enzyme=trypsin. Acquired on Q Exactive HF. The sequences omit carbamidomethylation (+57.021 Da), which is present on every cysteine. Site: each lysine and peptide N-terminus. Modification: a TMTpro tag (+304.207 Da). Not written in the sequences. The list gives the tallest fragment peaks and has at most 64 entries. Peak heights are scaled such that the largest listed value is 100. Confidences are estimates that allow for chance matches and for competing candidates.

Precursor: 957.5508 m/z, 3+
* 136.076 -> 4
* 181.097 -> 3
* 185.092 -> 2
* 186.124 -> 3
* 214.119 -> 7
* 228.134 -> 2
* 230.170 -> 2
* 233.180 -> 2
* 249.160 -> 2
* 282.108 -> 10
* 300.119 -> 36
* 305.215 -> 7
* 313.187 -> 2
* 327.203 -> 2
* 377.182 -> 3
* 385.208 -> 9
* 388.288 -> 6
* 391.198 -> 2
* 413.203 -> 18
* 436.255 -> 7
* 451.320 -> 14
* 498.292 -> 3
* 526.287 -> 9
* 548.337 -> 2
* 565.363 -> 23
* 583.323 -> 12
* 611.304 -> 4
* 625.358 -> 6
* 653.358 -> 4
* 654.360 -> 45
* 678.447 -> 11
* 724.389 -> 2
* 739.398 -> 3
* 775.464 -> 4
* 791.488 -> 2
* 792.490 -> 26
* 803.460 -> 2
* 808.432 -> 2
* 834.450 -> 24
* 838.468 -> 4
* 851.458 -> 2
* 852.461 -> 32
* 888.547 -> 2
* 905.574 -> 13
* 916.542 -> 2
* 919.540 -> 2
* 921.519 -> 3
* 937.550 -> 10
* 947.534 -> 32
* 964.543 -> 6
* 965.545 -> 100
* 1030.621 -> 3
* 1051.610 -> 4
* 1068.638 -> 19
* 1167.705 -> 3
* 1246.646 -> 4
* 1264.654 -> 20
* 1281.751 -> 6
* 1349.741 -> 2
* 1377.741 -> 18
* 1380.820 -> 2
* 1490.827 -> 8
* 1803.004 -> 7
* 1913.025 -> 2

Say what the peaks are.
b6 at 965.55 | b3 at 654.36 | int PSD at 300.12 | b5 at 852.46 | b6-H2O at 947.53 | y4 at 792.49 | b5-H2O at 834.45 | y2 at 565.36 | b9 at 1264.65 | y6 at 1068.64 | int LPSD at 413.20 | b10 at 1377.74 | y1 at 451.32 | y5 at 905.57 | b2 at 583.32 | y3 at 678.45 | int PSD-H2O at 282.11 | a6 at 937.55 | int PSDLL at 526.29 | b11 at 1490.83 | int VN at 214.12 | tag ion at 305.22 | b14 at 1803.00 | b1 at 436.26 | int PSDLLV at 625.36 | y8 at 1281.75 | int PTLPSD at 611.30 | b9-H2O at 1246.65 | y4-NH3 at 775.46 | immonium Y at 136.08 | y6-NH3 at 1051.61 | int VN-CO at 186.12 | int NVY at 377.18 | y7 at 1167.71 | int YIN at 391.20 | y5-NH3 at 888.55 | int VNV at 313.19 | y9 at 1380.82 | int IN at 228.13 | y2-NH3 at 548.34 | int LVN at 327.20 | int PS at 185.09 | a10 at 1349.74

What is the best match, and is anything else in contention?
  MFAPTLPSDLLVNVYINLNK, almost certain, 99%

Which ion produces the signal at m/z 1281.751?
m/z 1281.751 is y8: the last 8 residues (NVYINLNK), charge 1+.

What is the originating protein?
Protein rogdi homolog (Rogdi, Q4V7D2), residues 179 to 198; the same sequence is also encoded elsewhere (other genes: 1).